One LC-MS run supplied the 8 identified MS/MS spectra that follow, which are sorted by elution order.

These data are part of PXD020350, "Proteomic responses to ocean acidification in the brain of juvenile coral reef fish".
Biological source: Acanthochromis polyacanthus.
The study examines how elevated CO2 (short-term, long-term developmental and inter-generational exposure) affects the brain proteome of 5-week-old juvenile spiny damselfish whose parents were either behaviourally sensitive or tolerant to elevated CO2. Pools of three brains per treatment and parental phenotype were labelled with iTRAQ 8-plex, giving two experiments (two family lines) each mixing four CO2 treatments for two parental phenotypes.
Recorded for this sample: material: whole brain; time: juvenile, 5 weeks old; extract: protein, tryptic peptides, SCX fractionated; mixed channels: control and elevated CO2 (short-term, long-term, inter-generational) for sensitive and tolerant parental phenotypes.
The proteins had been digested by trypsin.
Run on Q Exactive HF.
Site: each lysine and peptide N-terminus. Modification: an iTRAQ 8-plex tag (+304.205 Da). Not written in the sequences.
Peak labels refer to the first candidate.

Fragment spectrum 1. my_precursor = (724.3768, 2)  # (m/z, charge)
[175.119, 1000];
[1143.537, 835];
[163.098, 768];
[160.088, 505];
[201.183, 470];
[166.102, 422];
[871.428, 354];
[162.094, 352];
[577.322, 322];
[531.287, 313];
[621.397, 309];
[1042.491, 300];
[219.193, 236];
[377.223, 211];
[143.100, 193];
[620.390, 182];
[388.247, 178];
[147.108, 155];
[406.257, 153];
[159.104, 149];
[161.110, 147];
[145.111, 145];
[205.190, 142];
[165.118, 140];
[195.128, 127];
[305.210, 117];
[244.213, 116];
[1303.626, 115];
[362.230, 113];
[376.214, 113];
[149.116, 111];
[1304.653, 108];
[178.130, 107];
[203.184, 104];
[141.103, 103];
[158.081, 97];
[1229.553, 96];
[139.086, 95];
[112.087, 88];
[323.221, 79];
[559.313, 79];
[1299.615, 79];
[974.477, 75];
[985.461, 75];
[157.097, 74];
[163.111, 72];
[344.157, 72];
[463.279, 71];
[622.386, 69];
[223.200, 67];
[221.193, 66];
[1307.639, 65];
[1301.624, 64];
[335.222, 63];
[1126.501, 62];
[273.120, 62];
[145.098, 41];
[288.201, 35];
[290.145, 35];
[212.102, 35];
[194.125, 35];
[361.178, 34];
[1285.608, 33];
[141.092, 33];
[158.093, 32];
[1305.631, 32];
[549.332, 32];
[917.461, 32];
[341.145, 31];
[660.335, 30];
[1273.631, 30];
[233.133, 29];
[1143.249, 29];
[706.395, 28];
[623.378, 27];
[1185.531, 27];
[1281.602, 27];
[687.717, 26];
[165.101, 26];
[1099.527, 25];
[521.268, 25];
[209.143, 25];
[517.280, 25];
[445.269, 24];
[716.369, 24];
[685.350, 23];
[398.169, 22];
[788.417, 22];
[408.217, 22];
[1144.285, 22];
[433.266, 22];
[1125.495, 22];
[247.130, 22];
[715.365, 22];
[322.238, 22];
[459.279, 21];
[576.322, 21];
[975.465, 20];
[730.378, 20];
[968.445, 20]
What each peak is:
* 112.087 = R-NH3 immonium
* 158.093 = y(1)-NH3
* 175.119 = y(1)
* 273.120 = y(2)-NH3
* 290.145 = y(2)
* 305.210 = intact tag
* 341.145 = internal PNE
* 344.157 = y(3)-NH3
* 361.178 = y(3)
* 398.169 = internal PNEG
* 406.257 = b(1)
* 445.269 = b(2)-H2O
* 463.279 = b(2)
* 531.287 = y(5)
* 549.332 = a(3)
* 559.313 = b(3)-H2O
* 577.322 = b(3)
* 660.335 = y(6)
* 715.365 = precursor-H2O^2
* 788.417 = b(5)
* 871.428 = y(8)
* 917.461 = b(6)
* 968.445 = y(9)-NH3
* 974.477 = b(7)
* 985.461 = y(9)
* 1042.491 = y(10)
* 1273.631 = b(10)
First choice: TGNPNEGLADR (prob. 99%)
Monoisotopic mass: 1446.7370 Da
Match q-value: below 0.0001

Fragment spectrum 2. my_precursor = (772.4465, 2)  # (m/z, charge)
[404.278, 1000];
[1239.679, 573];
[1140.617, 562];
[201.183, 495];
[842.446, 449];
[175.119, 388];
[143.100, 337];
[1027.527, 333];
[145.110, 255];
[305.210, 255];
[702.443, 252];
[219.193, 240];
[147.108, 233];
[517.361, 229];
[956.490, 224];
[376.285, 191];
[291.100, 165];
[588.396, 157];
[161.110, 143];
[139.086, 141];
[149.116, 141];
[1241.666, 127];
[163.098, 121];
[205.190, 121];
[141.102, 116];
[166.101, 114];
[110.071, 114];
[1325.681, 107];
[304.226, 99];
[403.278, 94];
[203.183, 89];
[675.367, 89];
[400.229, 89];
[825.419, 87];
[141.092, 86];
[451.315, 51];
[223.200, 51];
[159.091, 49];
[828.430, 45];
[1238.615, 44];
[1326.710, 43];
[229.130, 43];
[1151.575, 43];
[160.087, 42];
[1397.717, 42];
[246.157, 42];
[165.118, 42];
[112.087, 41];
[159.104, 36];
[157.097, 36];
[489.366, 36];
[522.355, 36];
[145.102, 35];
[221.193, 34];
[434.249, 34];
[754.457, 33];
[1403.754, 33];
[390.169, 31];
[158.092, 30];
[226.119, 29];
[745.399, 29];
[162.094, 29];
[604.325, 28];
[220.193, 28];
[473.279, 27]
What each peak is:
* 112.087 = R-NH3 immonium
* 158.092 = y(1)-NH3
* 175.119 = y(1)
* 229.130 = y(2)-NH3
* 246.157 = y(2)
* 305.210 = intact tag
* 376.285 = a(1)
* 404.278 = b(1)
* 473.279 = y(4)
* 489.366 = a(2)
* 517.361 = b(2)
* 588.396 = b(3)
* 702.443 = b(4)
* 745.399 = y(7)
* 825.419 = y(8)-NH3
* 842.446 = y(8)
* 956.490 = y(9)
* 1027.527 = y(10)
* 1140.617 = y(11)
First choice: VLANPGNTQVAR (prob. 99%)
Monoisotopic mass: 1542.8785 Da
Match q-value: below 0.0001

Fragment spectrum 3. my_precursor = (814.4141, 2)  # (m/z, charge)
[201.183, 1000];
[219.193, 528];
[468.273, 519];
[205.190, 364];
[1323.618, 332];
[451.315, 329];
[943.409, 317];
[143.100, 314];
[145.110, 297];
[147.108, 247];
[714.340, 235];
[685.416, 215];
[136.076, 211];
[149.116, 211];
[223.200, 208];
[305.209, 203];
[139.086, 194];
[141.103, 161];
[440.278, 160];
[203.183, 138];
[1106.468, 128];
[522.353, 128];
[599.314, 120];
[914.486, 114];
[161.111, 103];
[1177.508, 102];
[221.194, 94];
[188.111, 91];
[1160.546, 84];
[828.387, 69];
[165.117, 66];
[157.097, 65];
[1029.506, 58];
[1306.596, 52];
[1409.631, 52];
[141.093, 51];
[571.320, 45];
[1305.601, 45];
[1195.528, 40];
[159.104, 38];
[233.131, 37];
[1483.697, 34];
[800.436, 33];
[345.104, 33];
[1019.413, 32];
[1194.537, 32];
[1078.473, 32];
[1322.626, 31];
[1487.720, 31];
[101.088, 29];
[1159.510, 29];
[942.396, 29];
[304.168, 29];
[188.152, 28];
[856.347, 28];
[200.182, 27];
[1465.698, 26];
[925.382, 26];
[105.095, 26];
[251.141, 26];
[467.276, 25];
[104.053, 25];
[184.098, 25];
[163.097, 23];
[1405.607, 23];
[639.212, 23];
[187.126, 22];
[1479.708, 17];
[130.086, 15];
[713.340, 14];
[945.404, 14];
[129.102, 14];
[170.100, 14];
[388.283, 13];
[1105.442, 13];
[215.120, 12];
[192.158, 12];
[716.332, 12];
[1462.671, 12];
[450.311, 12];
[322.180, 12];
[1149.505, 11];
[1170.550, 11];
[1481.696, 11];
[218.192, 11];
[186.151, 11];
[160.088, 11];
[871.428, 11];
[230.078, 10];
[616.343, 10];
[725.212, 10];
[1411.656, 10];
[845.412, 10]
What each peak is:
* 104.053 = M immonium
* 136.076 = Y immonium
* 305.209 = intact tag
* 345.104 = internal DND
* 440.278 = a(1)
* 451.315 = y(1)
* 468.273 = b(1)
* 522.353 = y(2)
* 571.320 = a(2)
* 599.314 = b(2)
* 685.416 = y(3)
* 714.340 = b(3)
* 800.436 = y(4)
* 828.387 = b(4)
* 914.486 = y(5)
* 943.409 = b(5)
* 1029.506 = y(6)
* 1078.473 = a(6)
* 1106.468 = b(6)
* 1160.546 = y(7)
* 1177.508 = b(7)
First choice: YMDNDYAK (prob. 99%)
Monoisotopic mass: 1626.8173 Da
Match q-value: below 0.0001

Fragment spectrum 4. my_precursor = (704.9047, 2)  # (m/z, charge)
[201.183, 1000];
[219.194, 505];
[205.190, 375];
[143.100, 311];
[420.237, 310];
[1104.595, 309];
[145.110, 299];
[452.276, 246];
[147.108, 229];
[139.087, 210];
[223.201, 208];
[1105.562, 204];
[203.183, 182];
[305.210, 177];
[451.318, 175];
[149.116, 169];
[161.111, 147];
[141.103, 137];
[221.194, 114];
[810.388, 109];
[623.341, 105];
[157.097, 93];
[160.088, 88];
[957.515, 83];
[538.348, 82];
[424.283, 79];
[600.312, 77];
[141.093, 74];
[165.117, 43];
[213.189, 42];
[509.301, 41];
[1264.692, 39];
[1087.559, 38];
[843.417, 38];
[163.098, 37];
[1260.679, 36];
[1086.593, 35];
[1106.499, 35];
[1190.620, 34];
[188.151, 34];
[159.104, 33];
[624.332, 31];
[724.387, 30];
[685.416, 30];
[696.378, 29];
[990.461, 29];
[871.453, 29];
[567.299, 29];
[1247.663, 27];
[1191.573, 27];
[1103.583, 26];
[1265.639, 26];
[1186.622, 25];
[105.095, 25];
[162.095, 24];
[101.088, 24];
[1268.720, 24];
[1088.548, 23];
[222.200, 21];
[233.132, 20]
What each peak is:
* 305.210 = intact tag
* 424.283 = a(1)
* 451.318 = y(1)
* 452.276 = b(1)
* 509.301 = b(2)
* 538.348 = y(2)
* 623.341 = b(3)
* 685.416 = y(3)
* 696.378 = precursor-NH3^2
* 724.387 = b(4)
* 871.453 = b(5)
* 957.515 = y(6)
First choice: FGNTFSK (prob. 90%)
Monoisotopic mass: 1407.7972 Da
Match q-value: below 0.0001

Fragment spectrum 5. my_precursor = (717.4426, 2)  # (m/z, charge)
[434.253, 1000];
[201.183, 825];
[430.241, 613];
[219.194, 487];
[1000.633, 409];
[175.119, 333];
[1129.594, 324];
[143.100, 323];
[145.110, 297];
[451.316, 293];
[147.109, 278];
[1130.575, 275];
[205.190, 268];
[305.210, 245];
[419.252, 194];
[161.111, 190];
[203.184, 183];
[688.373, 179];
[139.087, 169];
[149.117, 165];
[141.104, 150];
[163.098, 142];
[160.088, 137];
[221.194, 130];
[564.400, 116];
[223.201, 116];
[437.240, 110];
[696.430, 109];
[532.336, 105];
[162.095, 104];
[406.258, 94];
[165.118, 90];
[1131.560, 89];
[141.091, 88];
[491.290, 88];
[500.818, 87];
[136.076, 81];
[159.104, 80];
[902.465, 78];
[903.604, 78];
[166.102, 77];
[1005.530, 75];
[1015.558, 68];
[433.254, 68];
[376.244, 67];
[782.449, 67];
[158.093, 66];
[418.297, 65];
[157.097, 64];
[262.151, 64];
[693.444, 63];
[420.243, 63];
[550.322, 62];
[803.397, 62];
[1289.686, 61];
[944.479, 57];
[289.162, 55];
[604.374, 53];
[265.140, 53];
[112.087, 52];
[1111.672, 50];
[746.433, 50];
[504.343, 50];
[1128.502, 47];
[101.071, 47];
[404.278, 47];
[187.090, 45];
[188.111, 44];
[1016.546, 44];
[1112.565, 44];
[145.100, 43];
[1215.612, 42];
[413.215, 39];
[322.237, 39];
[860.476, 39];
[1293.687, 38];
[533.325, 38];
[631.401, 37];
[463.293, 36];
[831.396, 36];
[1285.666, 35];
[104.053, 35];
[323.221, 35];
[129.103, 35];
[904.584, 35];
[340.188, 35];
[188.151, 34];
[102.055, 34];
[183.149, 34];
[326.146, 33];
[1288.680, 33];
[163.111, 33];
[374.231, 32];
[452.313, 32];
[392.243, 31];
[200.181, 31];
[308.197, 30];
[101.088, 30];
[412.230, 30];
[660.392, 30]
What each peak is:
* 102.055 = E immonium
* 305.210 = intact tag
* 406.258 = a(1)
* 434.253 = b(1)
* 451.316 = y(1)
* 500.818 = y(6)^2
* 564.400 = y(2)
* 693.444 = y(3)
* 1000.633 = y(6)
First choice: EPPLELK (prob. 85%)
Monoisotopic mass: 1432.8751 Da
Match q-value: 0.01

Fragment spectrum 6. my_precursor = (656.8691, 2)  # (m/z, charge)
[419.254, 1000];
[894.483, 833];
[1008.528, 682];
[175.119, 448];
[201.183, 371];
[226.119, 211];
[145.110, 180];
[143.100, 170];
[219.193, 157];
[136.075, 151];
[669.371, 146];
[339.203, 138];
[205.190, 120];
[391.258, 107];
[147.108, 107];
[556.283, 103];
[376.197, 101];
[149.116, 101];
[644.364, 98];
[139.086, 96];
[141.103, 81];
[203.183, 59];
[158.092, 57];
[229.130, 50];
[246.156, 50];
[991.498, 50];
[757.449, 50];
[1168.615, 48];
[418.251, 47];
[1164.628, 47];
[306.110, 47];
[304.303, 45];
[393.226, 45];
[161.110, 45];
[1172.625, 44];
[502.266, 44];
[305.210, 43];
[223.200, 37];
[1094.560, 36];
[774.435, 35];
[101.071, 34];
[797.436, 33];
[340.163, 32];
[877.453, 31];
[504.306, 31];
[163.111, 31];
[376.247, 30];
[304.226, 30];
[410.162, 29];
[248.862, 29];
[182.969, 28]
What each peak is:
* 101.071 = Q immonium
* 136.075 = Y immonium
* 158.092 = y(1)-NH3
* 175.119 = y(1)
* 226.119 = internal PQ
* 229.130 = y(2)-NH3
* 246.156 = y(2)
* 305.210 = intact tag
* 339.203 = internal PQL
* 376.197 = y(3)-NH3
* 391.258 = a(1)
* 393.226 = y(3)
* 419.254 = b(1)
* 502.266 = internal PQLY
* 556.283 = y(4)
* 644.364 = b(3)
* 669.371 = y(5)
* 757.449 = b(4)
* 797.436 = y(6)
* 877.453 = y(7)-NH3
* 894.483 = y(7)
First choice: NPQLYFAR (prob. 99%)
Monoisotopic mass: 1311.7242 Da
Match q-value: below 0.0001

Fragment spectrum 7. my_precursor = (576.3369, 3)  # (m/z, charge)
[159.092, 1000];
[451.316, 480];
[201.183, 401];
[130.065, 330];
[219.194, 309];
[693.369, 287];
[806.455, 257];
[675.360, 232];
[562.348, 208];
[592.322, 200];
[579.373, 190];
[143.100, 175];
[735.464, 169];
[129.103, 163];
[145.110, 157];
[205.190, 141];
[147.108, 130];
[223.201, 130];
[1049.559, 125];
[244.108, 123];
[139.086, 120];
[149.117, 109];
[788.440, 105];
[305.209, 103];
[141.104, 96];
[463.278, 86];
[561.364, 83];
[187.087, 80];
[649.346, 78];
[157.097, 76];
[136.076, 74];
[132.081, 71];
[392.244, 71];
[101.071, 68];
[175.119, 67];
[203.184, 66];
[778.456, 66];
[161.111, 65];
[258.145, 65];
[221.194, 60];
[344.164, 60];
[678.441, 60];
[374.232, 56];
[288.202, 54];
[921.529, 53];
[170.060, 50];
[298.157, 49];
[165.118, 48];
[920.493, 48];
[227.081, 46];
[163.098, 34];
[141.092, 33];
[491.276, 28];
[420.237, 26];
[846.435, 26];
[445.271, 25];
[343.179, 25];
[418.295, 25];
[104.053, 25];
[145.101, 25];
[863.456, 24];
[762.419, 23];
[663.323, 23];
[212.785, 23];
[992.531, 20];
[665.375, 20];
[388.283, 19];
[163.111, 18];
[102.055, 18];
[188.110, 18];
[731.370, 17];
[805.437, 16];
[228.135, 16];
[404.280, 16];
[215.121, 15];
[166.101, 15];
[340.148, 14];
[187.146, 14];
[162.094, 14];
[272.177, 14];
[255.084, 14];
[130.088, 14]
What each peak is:
* 101.071 = Q immonium
* 102.055 = E immonium
* 129.103 = internal GV-CO
* 157.097 = internal GV
* 159.092 = W immonium
* 228.135 = internal VQ
* 244.108 = internal WG
* 305.209 = intact tag
* 392.244 = b(1)
* 445.271 = b(2)-H2O
* 451.316 = y(1)
* 463.278 = b(2)
* 561.364 = y(2)-H2O
* 562.348 = y(2)-NH3
* 579.373 = y(2)
* 592.322 = b(3)
* 665.375 = a(4)
* 675.360 = b(4)-H2O
* 678.441 = y(3)
* 693.369 = b(4)
* 735.464 = y(4)
* 778.456 = a(5)
* 788.440 = b(5)-H2O
* 806.455 = b(5)
* 992.531 = b(6)
* 1049.559 = b(7)
First choice: SAETLWGVQK (prob. 99%)
Monoisotopic mass: 1725.9875 Da
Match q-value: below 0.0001

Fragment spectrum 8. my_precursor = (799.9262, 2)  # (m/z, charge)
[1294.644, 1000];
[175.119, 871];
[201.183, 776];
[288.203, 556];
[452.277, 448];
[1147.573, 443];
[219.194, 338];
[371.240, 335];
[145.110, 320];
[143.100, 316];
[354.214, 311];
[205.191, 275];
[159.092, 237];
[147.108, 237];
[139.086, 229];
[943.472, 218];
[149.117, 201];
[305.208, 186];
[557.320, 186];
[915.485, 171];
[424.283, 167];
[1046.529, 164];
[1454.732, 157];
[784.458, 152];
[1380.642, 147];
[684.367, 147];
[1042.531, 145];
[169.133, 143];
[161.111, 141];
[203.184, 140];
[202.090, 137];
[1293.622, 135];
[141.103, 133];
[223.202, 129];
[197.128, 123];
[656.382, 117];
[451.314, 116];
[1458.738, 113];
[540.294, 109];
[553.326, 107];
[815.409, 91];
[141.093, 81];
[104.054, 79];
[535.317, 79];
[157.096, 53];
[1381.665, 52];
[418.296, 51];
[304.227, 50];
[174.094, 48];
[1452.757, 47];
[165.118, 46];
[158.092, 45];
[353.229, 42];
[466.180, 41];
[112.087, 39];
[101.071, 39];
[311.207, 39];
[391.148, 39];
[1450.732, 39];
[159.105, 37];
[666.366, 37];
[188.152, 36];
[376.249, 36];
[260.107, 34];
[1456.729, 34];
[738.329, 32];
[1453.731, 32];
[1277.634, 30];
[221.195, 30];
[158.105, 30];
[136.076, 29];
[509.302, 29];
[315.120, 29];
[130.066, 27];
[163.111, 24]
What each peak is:
* 101.071 = Q immonium
* 104.054 = M immonium
* 112.087 = R-NH3 immonium
* 158.092 = y(1)-NH3
* 159.092 = W immonium
* 175.119 = y(1)
* 353.229 = y(3)-H2O
* 354.214 = y(3)-NH3
* 371.240 = y(3)
* 391.148 = internal MMQ
* 424.283 = a(1)
* 452.277 = b(1)
* 535.317 = b(2)-H2O
* 540.294 = y(4)-NH3
* 553.326 = b(2)
* 557.320 = y(4)
* 656.382 = y(5)
* 666.366 = b(3)-H2O
* 684.367 = b(3)
* 784.458 = y(6)
* 815.409 = b(4)
* 915.485 = y(7)
* 943.472 = b(5)
* 1042.531 = b(6)
* 1046.529 = y(8)
* 1147.573 = y(9)
First choice: FTMMQVWPVR (prob. 99%)
Monoisotopic mass: 1597.8416 Da
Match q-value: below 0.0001